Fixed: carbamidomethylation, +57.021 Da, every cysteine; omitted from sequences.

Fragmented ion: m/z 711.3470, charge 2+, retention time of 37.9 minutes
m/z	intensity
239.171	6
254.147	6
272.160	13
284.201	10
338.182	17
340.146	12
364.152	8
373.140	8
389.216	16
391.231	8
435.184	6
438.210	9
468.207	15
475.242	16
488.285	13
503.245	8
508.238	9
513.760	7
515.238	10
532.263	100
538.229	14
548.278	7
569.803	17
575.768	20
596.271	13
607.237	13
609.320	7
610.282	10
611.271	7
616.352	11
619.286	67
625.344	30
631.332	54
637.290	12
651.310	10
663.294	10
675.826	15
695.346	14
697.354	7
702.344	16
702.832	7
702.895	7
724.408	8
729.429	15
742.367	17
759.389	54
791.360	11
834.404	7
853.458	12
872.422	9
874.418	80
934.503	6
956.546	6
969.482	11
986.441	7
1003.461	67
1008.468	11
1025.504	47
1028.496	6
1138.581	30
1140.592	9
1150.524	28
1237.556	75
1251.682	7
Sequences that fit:
#1 AISFEDQVGHYR (almost certain, 99%)
Modifications: none
Chemical formula: C63H92N18O20
Monoisotopic mass: 1420.6735 Da
Precursor mass error: +4.2 ppm
Intensity explained: 60%
Backbone bonds with an ion: 10 of 11
Measured neutral mass: 1420.679 Da
Marked peaks: 532.263 y4, 874.418 y7, 1237.556 y10, 1003.461 y8, 619.286 y10++, 759.389 y6, 631.332 y5, 1150.524 y9, 575.768 y9++, 338.182 y2, 742.367 y6-NH3, 475.242 y3, 702.344 p-H2O++, 675.826 y11++, 272.160 b3, 791.360 b7, 610.282 y10-H2O++, 663.294 b6, 515.238 y4-NH3, 872.422 b8-H2O, 364.152 int SFE, 986.441 y8-NH3, 702.832 p-NH3++, 254.147 b3-H2O
Apparently also in the isolation window: AVLIGDEVHVAGNK (2+), giving 389.216 y4, 488.285 y5, 625.344 y6, 724.408 y7, 853.458 y8, 934.503 b9, 1025.504 y10, 1138.581 y11

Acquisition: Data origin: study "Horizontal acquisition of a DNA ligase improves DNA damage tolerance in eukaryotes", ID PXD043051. Source species: Adineta vaga. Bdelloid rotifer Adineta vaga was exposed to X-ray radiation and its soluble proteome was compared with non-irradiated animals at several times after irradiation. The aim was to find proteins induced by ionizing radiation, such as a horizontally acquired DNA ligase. Recorded for this sample: material: whole animal soluble protein extract. Enzymatic digestion was performed using trypsin. Mass spectrometer: timsTOF Pro.